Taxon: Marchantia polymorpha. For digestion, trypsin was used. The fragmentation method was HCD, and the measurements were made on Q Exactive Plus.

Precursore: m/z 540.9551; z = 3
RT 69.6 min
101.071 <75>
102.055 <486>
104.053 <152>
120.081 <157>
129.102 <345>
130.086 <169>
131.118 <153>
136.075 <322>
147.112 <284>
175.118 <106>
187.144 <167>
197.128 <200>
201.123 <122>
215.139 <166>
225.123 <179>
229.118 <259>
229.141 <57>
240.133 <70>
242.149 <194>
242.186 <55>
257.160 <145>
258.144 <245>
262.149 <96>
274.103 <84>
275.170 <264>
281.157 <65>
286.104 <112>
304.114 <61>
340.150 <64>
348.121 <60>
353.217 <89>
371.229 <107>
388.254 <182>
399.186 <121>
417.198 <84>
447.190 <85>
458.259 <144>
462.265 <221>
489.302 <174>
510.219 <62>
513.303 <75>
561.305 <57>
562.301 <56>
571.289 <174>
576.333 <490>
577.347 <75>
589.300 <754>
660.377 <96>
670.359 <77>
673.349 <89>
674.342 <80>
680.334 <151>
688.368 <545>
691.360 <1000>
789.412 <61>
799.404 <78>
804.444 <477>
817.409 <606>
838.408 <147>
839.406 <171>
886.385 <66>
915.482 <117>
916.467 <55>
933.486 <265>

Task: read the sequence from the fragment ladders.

The precursor's neutral mass is 1619.843 Da, given m/z 540.9551 and charge 3+.

The y-ion series, read from the C-terminus, with a start of 19.018 (water plus a proton):
y1 147.112: +128.094 = K
y2 275.170: +128.058 = Q
y3 388.254: +113.084 = L/I
y4 489.302: +101.048 = T
y5 576.333: +87.031 = S
y6 691.360: +115.027 = D
y7 804.444: +113.084 = L/I
y8 933.486: +129.042 = E
Step from the final y ion to the whole peptide (MH+): 687.36 = a stretch of undetermined residues

For the b series, read from the N-terminus and start from a proton (1.007):
b2 242.186: +241.179 = possibly K + L/I
b3 371.229: +129.043 = E
b4 458.259: +87.030 = S
b5 589.300: +131.041 = M
b6 688.368: +99.068 = V
b7 817.409: +129.041 = E

Sequence with mass gaps: {241.179}ESMVELDSTLQK. L = Leu or Ile.

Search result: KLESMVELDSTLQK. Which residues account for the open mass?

Gap 241.179 -> KL (241.179)
Its calculated mass is 1619.844 Da, and the precursor gives 1619.843.

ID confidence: high
Ion assignments: 147.112 y1 | 275.170 y2 | 388.254 y3 | 489.302 y4 | 576.333 y5 | 691.360 y6 | 804.444 y7 | 933.486 y8 | 242.186 b2 | 371.229 b3 | 458.259 b4 | 589.300 b5 | 688.368 b6 | 817.409 b7 | 129.102 y1-H2O | 130.086 y1-NH3 | 257.160 y2-H2O | 258.144 y2-NH3 | 673.349 y6-H2O | 915.482 y8-H2O | 916.467 y8-NH3 | 353.217 b3-H2O | 571.289 b5-H2O | 670.359 b6-H2O | 799.404 b7-H2O | 561.305 a5 | 660.377 a6 | 789.412 a7 | 187.144 internal-TL-CO | 197.128 internal-TL-H2O | 201.123 internal-VE-CO | 215.139 internal-TL | 229.118 internal-VE | 242.149 internal-LQ | 286.104 internal-DST-H2O | 304.114 internal-DST | 348.121 internal-ESM | 417.198 internal-LDST | 447.190 internal-ESMV | 101.071 imm(Q) | 102.055 imm(E) | 104.053 imm(M)